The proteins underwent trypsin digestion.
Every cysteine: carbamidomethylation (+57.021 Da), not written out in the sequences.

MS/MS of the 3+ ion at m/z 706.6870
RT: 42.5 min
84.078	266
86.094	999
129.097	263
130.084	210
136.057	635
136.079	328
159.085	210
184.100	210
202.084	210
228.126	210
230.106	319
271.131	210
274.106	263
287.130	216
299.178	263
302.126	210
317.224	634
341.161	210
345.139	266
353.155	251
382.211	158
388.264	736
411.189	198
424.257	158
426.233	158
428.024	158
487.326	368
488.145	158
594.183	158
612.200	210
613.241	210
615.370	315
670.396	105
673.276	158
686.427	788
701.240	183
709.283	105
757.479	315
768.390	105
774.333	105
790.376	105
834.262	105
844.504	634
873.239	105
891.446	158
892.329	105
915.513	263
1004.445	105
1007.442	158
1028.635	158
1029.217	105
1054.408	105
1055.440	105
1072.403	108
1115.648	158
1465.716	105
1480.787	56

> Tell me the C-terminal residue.
The residue is lysine (K).

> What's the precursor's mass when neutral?
The m/z less the proton mass (1.00728), all multiplied by 3, is 2117.039 Da.

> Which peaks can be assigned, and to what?
317.224 y3 +GLK | 388.264 y4 +A | 487.326 y5 +V | 615.370 y6 +Q | 686.427 y7 +A | 757.479 y8 +A | 844.504 y9 +S | 915.513 y10 +A | 1028.635 y11 +L | 1115.648 y12 +S | 302.126 b3 +VSD | 130.084 y1-NH3 | 1072.403 b11-H2O | 202.084 int SN | 274.106 int SDA | 299.178 int AQV | 345.139 int SDAA | 86.094 imm(L/I)

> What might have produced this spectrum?
VSDAASNDNESLASAAQVAGLK 99%